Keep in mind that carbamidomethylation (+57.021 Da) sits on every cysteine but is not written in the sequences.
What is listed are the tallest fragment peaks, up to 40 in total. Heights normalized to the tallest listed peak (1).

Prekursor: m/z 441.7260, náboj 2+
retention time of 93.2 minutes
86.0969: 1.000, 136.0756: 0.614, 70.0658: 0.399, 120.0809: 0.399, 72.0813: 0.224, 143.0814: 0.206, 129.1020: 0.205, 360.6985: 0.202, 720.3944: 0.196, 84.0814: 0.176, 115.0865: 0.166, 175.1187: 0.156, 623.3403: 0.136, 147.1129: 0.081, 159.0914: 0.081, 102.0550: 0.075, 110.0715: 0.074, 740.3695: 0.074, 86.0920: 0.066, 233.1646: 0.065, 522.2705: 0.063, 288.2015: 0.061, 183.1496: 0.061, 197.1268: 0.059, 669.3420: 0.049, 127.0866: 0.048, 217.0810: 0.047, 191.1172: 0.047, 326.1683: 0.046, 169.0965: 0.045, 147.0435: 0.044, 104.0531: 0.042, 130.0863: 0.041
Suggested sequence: AAAFEAFR
Reliability: 98%
Alternative assignments: none in contention
Modified residues: none | Chemical formula: C41H59N11O11 | Calculated mass: 881.4396 Da | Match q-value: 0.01 | Protein match: Uncharacterized protein (THAPSDRAFT_24247, B8C8T4) | Protein positions: 414-421 | Order not fixed by the main ion series: E5-F7
Ions assigned: 120.0809 (F immonium), 143.0814 (b2), 115.0865 (a2), 175.1187 (y1), 102.0550 (E immonium), 740.3695 (y6), 522.2705 (y4), 669.3420 (y5), 326.1683 (y5-H2O++)

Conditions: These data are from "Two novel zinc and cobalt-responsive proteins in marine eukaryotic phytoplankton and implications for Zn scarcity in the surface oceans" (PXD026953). The sample: organism: Thalassiosira pseudonana; strain: CCMP1335; material: whole cells; treatment: zinc added (no cobalt); time: log phase; medium: EDTA-buffered trace metal seawater medium. Protease for the digest: trypsin. MS/MS acquired on Q Exactive.